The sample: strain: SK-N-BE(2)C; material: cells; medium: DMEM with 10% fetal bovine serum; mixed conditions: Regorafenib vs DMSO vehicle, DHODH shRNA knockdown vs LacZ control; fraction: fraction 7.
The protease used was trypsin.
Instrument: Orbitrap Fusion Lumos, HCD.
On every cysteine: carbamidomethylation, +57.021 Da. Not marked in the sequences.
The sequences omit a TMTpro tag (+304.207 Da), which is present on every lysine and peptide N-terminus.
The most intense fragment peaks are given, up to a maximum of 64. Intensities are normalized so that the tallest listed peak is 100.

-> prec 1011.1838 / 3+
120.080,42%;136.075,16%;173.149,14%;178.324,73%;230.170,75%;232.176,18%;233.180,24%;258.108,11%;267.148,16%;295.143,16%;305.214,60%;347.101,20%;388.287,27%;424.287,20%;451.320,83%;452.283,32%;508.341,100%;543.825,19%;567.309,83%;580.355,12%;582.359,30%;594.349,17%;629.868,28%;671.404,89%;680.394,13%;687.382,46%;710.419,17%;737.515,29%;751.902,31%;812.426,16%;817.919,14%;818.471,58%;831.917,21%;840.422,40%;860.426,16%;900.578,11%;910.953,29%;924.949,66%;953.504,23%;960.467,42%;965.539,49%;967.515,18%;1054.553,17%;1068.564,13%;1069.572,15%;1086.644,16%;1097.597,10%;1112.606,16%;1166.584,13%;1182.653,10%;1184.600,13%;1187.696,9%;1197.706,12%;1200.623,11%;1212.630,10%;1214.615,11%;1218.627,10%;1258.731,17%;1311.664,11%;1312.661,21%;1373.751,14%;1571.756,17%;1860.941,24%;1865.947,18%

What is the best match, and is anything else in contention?
KYGETAN[+0.9840]ECGEAFFFYGK
How sure: very high

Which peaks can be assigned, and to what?
120.080 [immonium F] | 136.075 [immonium Y] | 258.108 [int(GEA)] | 267.148 [int(FF-28)] | 295.143 [int(FF)] | 305.214 [tag ion] | 347.101 [int(ECG)] | 451.320 [y1] | 508.341 [y2] | 543.825 [b4^2] | 594.349 [b5^2] | 629.868 [b6^2] | 671.404 [y3] | 687.382 [b7^2] | 737.515 [b1] | 751.902 [b8^2] | 818.471 [y4] | 831.917 [b9^2] | 860.426 [b10^2] | 900.578 [b2] | 924.949 [b11^2] | 960.467 [b12^2] | 965.539 [y5] | 1086.644 [b4] | 1112.606 [y6] | 1187.696 [b5] | 1258.731 [b6] | 1373.751 [b7]

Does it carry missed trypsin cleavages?
No cut occurred after K1, so the count is 1.

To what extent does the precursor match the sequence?
Theoretical m/z = 1011.1824, thus error = +1.3 ppm.

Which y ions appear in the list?
y1, y2, y3, y4, y5 and y6.